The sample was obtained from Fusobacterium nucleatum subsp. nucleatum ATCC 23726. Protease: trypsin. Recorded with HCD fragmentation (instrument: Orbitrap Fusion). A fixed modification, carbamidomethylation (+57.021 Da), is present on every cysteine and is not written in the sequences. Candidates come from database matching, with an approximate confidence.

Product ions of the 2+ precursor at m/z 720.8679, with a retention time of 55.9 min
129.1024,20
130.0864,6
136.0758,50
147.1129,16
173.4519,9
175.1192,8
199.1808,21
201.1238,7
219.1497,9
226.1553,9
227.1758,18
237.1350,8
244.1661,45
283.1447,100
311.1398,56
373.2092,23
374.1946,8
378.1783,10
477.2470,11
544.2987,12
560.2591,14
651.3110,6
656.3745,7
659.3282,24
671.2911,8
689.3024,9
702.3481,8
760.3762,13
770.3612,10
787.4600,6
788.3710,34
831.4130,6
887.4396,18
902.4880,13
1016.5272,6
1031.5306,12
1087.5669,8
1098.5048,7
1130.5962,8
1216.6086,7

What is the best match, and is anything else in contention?
YFVEN(+0.98)GIHHVPK
Confidence: high

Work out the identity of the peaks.
* 129.10 = y1-H2O
* 130.09 = y1-NH3
* 136.08 = immonium Y
* 147.11 = y1
* 226.16 = y2-H2O
* 237.14 = int HV
* 244.17 = y2
* 283.14 = a2
* 311.14 = b2
* 374.19 = int HHV
* 787.46 = y7
* 902.49 = y8
* 1031.53 = y9
* 1098.50 = b9
* 1130.60 = y10

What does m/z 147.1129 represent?
m/z 147.1129 is y1: the last residue (K), charge 1+.

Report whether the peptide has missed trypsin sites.
No, none.

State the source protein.
Nitroreductase family protein (HMPREF0397_0979, D5RCP4), residues 170 to 181.